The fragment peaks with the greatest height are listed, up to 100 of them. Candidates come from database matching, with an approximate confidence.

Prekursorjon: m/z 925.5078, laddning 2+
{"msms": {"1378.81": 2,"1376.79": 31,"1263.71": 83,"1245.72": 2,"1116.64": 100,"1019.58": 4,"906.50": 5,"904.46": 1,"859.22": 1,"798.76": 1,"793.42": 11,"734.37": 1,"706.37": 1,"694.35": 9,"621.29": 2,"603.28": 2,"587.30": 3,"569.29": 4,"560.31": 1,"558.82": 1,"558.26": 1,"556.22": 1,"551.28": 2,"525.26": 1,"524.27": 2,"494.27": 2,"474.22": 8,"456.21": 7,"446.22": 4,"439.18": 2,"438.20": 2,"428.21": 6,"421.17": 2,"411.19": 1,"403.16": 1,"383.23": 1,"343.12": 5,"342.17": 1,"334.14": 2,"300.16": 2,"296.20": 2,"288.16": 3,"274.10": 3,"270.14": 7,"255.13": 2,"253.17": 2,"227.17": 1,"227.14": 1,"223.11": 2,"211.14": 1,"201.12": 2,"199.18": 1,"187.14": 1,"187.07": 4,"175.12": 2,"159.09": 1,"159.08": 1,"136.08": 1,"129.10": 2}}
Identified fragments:
  175.12 y(1) +R
  494.27 y(4) +TFA
  694.35 y(6) +AE
  793.42 y(7) +V
  906.50 y(8) +L
  1019.58 y(9) +L
  1116.64 y(10) +P
  558.82 y(10)++
  1263.71 y(11) +F
  1376.79 y(12) +I
  187.07 b(2) +GE
  274.10 b(3) +S
  474.22 b(5) +SL
  587.30 b(6) +I
  734.37 b(7) +F
  343.12 b(4)-H2O
  456.21 b(5)-H2O
  569.29 b(6)-H2O
  159.08 a(2)
  446.22 a(5)
  199.18 LI-CO internal
  201.12 SL internal
  211.14 PL internal
  227.17 LI internal
  270.14 SSL-H2O internal
  288.16 SSL internal
  300.16 VAE internal
Assignment: GESSLIFPLLVAETFAR (almost certain)
Calculated mass: 1848.9985 Da | Precursor mass error: +1.3 ppm | Matched intensity: 85% | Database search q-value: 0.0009 | Taxon: Nematostella vectensis | Precursor neutral mass: 1849.001 Da

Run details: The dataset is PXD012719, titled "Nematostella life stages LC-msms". This one is from Nematostella vectensis. Eggs dejellied with cysteine; lysis in 8 M urea/ammonium bicarbonate, DTT/iodoacetamide, trypsin digestion, C18 StageTip desalting; nanoUHPLC 180-min gradient on 50 cm PepMap C18, Q Exactive Plus, data-dependent top-15 HCD. The digesting enzyme was trypsin. Processing: isotope clusters collapsed and converted to charge 1; other peaks left as measured.